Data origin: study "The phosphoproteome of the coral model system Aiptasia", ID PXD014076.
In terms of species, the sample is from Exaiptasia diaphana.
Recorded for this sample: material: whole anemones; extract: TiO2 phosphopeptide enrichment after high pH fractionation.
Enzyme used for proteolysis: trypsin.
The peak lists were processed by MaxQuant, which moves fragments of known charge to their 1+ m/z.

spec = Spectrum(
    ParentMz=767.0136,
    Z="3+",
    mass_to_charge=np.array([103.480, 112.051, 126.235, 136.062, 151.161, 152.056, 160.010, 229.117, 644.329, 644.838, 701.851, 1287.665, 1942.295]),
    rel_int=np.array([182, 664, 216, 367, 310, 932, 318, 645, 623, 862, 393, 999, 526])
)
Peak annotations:
1287.665,y11
644.329,y11^2+
701.851,y12^2+
229.117,b2
Leading candidate: IDSNNS(ph)SVDPMQASLDEIRK
Conf.: 25%
Close rivals: IDSNNSS(ph)VDPMQASLDEIRK 15%; IDS(ph)NNSSVDPMQASLDEIRK 15%; something unlisted 45%